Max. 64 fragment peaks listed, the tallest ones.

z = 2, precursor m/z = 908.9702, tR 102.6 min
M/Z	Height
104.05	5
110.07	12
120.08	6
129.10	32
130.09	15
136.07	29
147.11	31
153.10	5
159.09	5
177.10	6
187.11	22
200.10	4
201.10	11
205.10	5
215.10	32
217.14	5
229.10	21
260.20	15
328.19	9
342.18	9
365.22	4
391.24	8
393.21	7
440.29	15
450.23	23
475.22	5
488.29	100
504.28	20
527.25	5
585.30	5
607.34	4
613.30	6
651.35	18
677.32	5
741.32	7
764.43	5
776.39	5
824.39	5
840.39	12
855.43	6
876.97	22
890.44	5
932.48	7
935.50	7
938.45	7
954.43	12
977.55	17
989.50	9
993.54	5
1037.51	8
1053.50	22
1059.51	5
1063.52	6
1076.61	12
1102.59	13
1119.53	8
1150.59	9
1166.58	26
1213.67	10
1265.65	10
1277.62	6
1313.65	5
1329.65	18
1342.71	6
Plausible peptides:
1. DVLM[+15.9949]EHVNVLYPMLK, 0.99
PTMs: oxidation on M4 | Chemical formula: C82H133N19O23S2 | Calculated monoisotopic mass: 1815.9263 Da | Intensity explained: 75% | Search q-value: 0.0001 | Source protein: Glycerol-3-phosphate acyltransferase (plsB, P58130)
Fragment ions:
ion	m/z
y4	488.29
y1-H2O	129.10
b2	215.10
y1	147.11
Imm-Y	136.07
b10	1166.58
a2	187.11
b9	1053.50
precursor-CH4SO++	876.97
int PM	229.10
b11	1329.65
y5	651.35
y8	977.55
y1-NH3	130.09
y2	260.20
b10-CH4SO	1102.59
b7	840.39
Imm-H	110.07
y9	1076.61
b8	954.43
int PM-CO	201.10
b11-CH4SO	1265.65
y10	1213.67
b3	328.19
b9-CH4SO	989.50
int PML	342.18
y3	391.24
b6	741.32
y11	1342.71
b9++	527.25
b8-CH4SO	890.44
b7-CH4SO	776.39
b4	475.22
y6	764.43
b6-CH4SO	677.32
Imm-M	104.05
y10++	607.34

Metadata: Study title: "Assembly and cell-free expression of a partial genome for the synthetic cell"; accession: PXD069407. Sample conditions: material: cell-free expression reaction (PURE system); time: 16 h at 37 °C; extract: tryptic digest. The proteins had been digested by trypsin. Recorded on Q Exactive.